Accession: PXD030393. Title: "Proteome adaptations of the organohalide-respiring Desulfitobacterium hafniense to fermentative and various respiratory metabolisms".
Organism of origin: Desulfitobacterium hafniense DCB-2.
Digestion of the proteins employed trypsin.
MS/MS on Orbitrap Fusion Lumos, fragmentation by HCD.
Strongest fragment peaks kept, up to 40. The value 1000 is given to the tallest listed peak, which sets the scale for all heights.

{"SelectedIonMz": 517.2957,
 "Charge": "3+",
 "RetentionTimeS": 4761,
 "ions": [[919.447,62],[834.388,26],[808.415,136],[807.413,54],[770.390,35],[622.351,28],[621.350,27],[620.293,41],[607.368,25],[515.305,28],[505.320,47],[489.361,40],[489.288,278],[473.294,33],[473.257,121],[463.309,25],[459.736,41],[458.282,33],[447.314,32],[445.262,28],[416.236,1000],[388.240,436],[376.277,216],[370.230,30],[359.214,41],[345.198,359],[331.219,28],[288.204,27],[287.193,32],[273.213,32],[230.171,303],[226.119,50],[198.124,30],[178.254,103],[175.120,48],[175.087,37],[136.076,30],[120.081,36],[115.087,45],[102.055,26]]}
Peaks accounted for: 376.277: y1 | 489.361: y2 | 473.257: b2 | 620.293: b3 | 834.388: b5 | 770.390: b5-CH4SO | 445.262: a2 | 230.171: tag ion
Assignment: [TMT6plex]-QDM[Oxidation]VDLNIK[TMT6plex]
Probability correct: 0.90
Chemical formula: C61[13C]8H118N14[15N]2O21S; Calculated monoisotopic mass: 1548.8587 Da; Precursor mass error: +4.2 ppm; Intensity explained: 20%; Bonds covered: 5 of 8; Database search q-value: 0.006; Taxon: Desulfitobacterium hafniense; Residues the ladder does not order: Q1-D2, V4-D5, L6-N7